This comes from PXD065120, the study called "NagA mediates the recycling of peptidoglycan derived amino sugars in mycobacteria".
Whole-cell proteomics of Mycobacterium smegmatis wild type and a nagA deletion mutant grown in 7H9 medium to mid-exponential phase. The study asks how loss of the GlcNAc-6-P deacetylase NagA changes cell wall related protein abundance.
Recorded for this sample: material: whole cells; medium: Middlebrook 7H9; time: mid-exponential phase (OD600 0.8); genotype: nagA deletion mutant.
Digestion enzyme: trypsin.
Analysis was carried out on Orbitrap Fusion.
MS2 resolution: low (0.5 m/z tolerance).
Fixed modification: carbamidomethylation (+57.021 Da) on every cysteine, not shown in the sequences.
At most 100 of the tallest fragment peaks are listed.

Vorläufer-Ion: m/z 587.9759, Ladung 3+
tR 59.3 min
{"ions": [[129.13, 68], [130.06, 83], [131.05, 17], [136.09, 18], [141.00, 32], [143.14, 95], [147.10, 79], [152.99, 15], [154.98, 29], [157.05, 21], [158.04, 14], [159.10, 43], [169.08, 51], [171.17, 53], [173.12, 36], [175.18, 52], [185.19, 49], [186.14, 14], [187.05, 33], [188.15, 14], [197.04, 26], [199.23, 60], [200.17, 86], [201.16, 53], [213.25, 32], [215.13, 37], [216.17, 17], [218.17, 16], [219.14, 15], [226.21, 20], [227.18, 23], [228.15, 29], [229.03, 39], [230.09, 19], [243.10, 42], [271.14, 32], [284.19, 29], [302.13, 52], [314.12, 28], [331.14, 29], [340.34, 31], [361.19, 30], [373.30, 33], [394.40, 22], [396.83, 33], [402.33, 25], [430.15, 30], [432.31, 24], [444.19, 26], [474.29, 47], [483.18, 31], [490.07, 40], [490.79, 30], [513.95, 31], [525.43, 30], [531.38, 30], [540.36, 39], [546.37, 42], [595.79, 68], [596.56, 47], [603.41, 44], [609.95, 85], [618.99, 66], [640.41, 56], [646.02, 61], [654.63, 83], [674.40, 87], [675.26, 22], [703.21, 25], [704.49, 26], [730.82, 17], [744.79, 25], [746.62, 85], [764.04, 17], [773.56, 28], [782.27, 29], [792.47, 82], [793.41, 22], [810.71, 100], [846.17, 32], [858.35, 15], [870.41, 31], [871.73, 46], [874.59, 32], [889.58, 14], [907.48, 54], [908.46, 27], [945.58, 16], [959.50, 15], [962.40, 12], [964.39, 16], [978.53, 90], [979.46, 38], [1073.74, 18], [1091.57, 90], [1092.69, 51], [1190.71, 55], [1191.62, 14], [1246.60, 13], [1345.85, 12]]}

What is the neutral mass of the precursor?
1760.906 Da, found by subtracting 1.00728 from the m/z and multiplying the difference by 3.

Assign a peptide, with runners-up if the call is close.
AAGASDVVLADGFRDAVK
Estimated confidence: 0.99

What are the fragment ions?
y_16^2 = 810.71, b_2 = 143.14, y_10 = 1091.57, y_9 = 978.53, b_3 = 200.17, y_14^2 = 746.62, y_7 = 792.47, y_1 = 147.10, y_11^2 = 595.79, y_1-18 = 129.13, y_11 = 1190.71, y_8 = 907.48, y_10 M+1 = 1092.69, y_10^2 = 546.37, y_9^2 = 490.07, y_9 M+1 = 979.46, b_4 = 271.14, y_17^2 = 846.17, y_15^2 = 782.27, y_2-18 = 228.15, y_8 M+1 = 908.46, y_13^2 = 703.21, y_4 = 432.31, y_7 M+1 = 793.41, b_4^2 = 136.09, y_11 M+1 = 1191.62, y_8-18 = 889.58

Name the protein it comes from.
NADPH quinone oxidoreductase FadB4 (fadB4, I7FI49), residues 182 to 199.

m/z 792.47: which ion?
m/z 792.47 is assigned as y_7, that is, the last 7 residues (GFRDAVK), charge 1+.

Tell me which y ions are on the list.
y1, y4, y7, y8, y9, y10, y11, y13, y14, y15, y16 and y17.